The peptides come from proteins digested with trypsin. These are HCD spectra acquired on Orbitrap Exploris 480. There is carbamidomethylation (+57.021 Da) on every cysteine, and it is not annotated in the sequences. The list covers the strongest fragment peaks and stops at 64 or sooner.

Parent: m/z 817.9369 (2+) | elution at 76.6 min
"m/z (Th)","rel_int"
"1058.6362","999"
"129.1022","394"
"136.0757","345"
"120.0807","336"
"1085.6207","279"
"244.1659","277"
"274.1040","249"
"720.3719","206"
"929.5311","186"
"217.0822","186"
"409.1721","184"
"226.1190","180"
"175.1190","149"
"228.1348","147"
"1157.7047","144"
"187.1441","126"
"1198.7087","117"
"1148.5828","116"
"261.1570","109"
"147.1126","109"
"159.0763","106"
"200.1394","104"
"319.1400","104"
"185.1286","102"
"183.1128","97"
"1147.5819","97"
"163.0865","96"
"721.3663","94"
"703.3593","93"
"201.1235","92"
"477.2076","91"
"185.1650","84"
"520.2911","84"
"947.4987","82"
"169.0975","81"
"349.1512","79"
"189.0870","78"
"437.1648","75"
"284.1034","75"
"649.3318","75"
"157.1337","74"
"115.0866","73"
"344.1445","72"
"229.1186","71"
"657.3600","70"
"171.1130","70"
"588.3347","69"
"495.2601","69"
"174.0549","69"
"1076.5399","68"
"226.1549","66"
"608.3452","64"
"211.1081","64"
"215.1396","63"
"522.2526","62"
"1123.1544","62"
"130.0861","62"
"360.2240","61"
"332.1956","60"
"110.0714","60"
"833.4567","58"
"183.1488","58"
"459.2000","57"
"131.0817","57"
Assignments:
147.1126,y1 +K
261.1570,y2 +N
360.2240,y3 +V
588.3347,y5 +DL
703.3593,y6 +D
929.5311,y8 +LI
1085.6207,y10 +GV
1198.7087,y11 +L
217.0822,b2 +SE
274.1040,b3 +G
437.1648,b4 +Y
129.1022,y1-H2O
130.0861,y1-NH3
189.0870,a2
409.1721,a4
344.1445,internal-IDD
136.0757,imm. Y
Possible peptides:
  SEGYLGVLIDDLVNK [very high]
Modified residues: none | Share of listed intensity explained: 33% | Bonds covered: 10 of 14 | Neutral mass: 1633.859 Da